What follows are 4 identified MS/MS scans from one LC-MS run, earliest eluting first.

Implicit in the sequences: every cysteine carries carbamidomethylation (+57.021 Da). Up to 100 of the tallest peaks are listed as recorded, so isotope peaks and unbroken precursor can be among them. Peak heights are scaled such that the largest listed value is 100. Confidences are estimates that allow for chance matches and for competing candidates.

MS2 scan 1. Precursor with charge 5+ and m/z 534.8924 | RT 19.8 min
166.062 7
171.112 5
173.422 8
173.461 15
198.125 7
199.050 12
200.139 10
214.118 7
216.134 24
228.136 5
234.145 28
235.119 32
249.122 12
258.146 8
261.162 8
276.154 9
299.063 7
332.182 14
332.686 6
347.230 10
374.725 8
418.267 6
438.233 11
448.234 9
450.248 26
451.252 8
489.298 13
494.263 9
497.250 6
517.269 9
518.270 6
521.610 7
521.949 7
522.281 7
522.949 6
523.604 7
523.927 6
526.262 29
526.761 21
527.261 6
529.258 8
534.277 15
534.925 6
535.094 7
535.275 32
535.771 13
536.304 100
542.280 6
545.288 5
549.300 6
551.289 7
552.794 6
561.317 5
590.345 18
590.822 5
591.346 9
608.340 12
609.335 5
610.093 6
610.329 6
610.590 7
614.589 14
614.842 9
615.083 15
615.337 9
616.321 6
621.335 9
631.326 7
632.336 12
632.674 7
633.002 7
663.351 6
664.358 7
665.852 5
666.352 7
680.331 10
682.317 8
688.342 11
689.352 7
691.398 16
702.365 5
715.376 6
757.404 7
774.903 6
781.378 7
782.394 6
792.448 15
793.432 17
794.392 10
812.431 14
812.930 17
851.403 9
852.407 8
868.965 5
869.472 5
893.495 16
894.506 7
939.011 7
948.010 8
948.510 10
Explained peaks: 234.145 y2 +SK, 347.230 y3 +I, 418.267 y4 +A, 489.298 y5 +A, 590.345 y6 +T, 691.398 y7 +T, 792.448 y8 +T, 893.495 y9 +T, 608.340 y12 2+ +HGK, 665.852 y13 2+ +D, 715.376 y14 2+ +V, 812.431 y16 2+ +GH, 868.965 y17 2+ +I, 948.010 y19 2+ +GT, 632.336 y19 3+, 216.134 b2 +SK, 450.248 b4 +PH, 663.351 b6 +VN, 332.182 b6 2+, 621.335 b12 2+, 774.903 y15-H2O 2+, 939.011 y19-H2O 2+, 198.125 b2-H2O, 448.234 int(PHVN), 561.317 int(PHVNI), 332.686 b6 2+ M+1, 451.252 b4 M+1, 591.346 y6 M+1, 632.674 y19 3+ M+1, 666.352 y13 2+ M+1, 812.930 y16 2+ M+1, 869.472 y17 2+ M+1, 894.506 y9 M+1, 948.510 y19 2+ M+1
Best match: SKPHVNIGTIGHVDHGKTTTTAAISK
Confidence: very high, 99%
Modifications: none
Calculated mass: 2669.4249 Da
Bond coverage: 17 of 25

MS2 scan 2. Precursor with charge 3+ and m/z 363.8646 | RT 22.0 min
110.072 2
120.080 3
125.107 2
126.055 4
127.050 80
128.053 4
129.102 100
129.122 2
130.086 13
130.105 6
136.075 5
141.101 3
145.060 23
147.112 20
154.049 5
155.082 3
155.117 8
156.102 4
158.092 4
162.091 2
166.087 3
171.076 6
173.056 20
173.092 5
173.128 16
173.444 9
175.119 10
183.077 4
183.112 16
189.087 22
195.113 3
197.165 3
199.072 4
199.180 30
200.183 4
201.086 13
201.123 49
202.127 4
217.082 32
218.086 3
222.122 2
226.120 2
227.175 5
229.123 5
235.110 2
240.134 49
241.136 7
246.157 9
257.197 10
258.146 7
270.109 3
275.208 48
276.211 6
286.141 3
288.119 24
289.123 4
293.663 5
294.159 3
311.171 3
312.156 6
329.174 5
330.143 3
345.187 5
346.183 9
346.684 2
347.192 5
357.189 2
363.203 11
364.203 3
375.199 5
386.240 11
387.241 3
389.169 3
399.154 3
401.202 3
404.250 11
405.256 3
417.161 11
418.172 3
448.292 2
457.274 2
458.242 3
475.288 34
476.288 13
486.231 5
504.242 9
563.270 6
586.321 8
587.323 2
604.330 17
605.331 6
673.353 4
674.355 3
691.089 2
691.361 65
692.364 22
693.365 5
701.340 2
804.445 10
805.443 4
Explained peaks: 147.112 y1 +K, 275.208 y2 +K, 404.250 y3 +E, 475.288 y4 +A, 604.330 y5 +E, 691.361 y6 +S, 346.183 y6 2+, 804.445 y7 +L, 173.056 b2 +GD, 286.141 b3 +I, 129.102 y1-H2O, 130.086 y1-NH3, 257.197 y2-H2O, 386.240 y3-H2O, 457.274 y4-H2O, 586.321 y5-H2O, 293.663 y5-H2O 2+, 294.159 y5-NH3 2+, 673.353 y6-H2O, 145.060 a2, 258.146 a3, 270.109 int(SEA-H2O), 288.119 int(SEA), 401.202 int(LSEA), 417.161 int(SEAE), 130.105 y1-H2O M+1, 276.211 y2 M+1, 289.123 int(SEA) M+1, 346.684 y6 2+ M+1, 387.241 y3-H2O M+1, 405.256 y3 M+1, 476.288 y4 M+1, 587.323 y5-H2O M+1, 605.331 y5 M+1, 674.355 y6-H2O M+1, 692.364 y6 M+1, 693.365 y6 M+2, 805.443 y7 M+1
Best match: GDILSEAEKK
Confidence: very high, 99%
Modifications: none
Calculated mass: 1088.5714 Da
Bond coverage: 8 of 9

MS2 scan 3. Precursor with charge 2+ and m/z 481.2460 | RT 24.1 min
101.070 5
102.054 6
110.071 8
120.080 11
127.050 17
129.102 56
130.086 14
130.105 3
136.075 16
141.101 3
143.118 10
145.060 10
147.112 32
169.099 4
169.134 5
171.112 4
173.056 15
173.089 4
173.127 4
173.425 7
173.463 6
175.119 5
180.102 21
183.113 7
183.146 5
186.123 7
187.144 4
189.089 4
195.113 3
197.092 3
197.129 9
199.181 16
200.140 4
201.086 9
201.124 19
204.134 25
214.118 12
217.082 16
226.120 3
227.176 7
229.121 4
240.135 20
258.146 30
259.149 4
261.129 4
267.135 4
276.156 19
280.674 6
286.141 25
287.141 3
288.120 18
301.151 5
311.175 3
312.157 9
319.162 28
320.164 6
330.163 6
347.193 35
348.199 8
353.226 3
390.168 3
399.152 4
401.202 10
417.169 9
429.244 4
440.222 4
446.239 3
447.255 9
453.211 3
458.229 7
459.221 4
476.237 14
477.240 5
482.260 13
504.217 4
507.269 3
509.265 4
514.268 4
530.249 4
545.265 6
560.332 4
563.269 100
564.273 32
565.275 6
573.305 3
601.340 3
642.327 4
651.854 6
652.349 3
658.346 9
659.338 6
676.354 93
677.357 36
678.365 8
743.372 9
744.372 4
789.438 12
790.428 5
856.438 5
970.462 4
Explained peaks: 147.112 y1 +K, 276.156 y2 +E, 347.193 y3 +A, 476.237 y4 +E, 563.269 y5 +S, 676.354 y6 +L, 789.438 y7 +I, 173.056 b2 +GD, 286.141 b3 +I, 129.102 y1-H2O, 130.086 y1-NH3, 330.163 y3-NH3, 458.229 y4-H2O, 658.346 y6-H2O, 145.060 a2, 258.146 a3, 183.113 int(LS-H2O), 189.089 int(SE-CO), 199.181 int(IL-CO), 201.086 int(EA), 201.124 int(LS), 217.082 int(SE), 227.176 int(IL), 229.121 int(DI), 288.120 int(SEA), 401.202 int(LSEA), 102.054 immonium E, 130.105 y1-H2O M+1, 259.149 a3 M+1, 287.141 b3 M+1, 348.199 y3 M+1, 477.240 y4 M+1, 564.273 y5 M+1, 565.275 y5 M+2, 677.357 y6 M+1, 678.365 y6 M+2
Best match: GDILSEAEK
Confidence: very high, 99%
Modifications: none
Calculated mass: 960.4764 Da
Bond coverage: 7 of 8

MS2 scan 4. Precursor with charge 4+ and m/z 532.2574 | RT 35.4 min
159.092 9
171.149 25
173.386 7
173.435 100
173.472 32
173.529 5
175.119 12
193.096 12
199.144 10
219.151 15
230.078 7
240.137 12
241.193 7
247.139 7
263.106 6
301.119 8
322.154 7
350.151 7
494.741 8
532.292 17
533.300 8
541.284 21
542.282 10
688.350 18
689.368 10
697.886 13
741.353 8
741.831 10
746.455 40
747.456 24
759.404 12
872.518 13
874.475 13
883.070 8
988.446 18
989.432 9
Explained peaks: 175.119 y1 +R, 541.284 y5, 688.350 y6 +F, 759.404 y7 +A, 988.446 y9 +ND, 494.741 y9 2+, 350.151 b2 +YW, 322.154 a2, 159.092 immonium W, 542.282 y5 M+1
Best match: YWASLGDVFVNDAFGTAHR
Confidence: high, 90%
Modifications: none
Calculated mass: 2125.0017 Da
Bond coverage: 6 of 18

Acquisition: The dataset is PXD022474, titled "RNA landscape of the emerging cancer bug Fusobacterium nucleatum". Organism(s): Fusobacterium nucleatum subsp. nucleatum ATCC 23726. The sample: strain: ATCC 23726. Cleavage enzyme: trypsin. The mass spectrometer used was Orbitrap Fusion, with HCD as the fragmentation method.